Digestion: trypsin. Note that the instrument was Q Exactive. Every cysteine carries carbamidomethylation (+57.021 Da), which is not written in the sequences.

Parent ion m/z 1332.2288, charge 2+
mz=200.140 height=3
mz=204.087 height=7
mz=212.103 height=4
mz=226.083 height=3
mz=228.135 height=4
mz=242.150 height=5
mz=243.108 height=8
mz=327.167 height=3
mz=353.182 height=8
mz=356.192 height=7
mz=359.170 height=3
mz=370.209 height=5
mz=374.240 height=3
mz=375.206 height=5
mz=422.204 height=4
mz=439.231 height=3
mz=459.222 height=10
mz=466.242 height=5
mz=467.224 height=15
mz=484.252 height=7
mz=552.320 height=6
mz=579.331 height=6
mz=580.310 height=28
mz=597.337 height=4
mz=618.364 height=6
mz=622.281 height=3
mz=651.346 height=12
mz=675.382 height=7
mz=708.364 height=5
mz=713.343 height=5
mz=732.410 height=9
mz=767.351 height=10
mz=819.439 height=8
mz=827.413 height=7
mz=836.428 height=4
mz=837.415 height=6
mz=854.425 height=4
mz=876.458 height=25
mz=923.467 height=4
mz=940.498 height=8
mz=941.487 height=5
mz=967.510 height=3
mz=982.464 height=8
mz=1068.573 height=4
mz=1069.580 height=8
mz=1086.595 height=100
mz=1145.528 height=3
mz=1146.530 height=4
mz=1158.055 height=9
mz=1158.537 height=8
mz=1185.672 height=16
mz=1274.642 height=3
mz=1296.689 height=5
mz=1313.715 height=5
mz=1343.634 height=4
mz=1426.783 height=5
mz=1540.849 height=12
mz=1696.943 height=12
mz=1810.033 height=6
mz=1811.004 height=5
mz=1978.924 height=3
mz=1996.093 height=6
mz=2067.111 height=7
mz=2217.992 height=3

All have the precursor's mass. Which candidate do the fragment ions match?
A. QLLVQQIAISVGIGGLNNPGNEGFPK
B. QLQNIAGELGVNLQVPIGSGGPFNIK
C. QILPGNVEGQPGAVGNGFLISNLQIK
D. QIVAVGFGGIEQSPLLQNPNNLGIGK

QLQNIAGELGVNLQVPIGSGGPFNIK, choice B.

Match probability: 99%
Peak assignments:
| m/z | ion |
|---|---|
| 1086.595 | y11 |
| 580.310 | b5-NH3 |
| 876.458 | y9 |
| 1185.672 | y12 |
| 467.224 | b4-NH3 |
| 1696.943 | y17 |
| 651.346 | b6-NH3 |
| 1540.849 | y15 |
| 732.410 | y7 |
| 1069.580 | y11-NH3 |
| 243.108 | int(QN) |
| 819.439 | y8 |
| 353.182 | b3-NH3 |
| 356.192 | int(LQN) |
| 2067.111 | y21 |
| 484.252 | b4 |
| 675.382 | y6 |
| 579.331 | b5-H2O |
| 618.364 | y5 |
| 1996.093 | y20 |
| 837.415 | b8-NH3 |
| 1810.033 | y18 |
| 370.209 | b3 |
| 375.206 | int(FNI) |
| 1313.715 | y13 |
| 708.364 | b7-NH3 |
| 466.242 | b4-H2O |
| 1296.689 | y13-NH3 |
| 242.150 | b2 |
| 212.103 | int(GGP) |
| 854.425 | b8 |
| 1068.573 | y11-H2O |
| 228.135 | int(NI) |
| 597.337 | b5 |
| 836.428 | b8-H2O |
| 200.140 | int(NI-CO) |
| 967.510 | b9 |
| 374.240 | y3 |
| 359.170 | int(PFN) |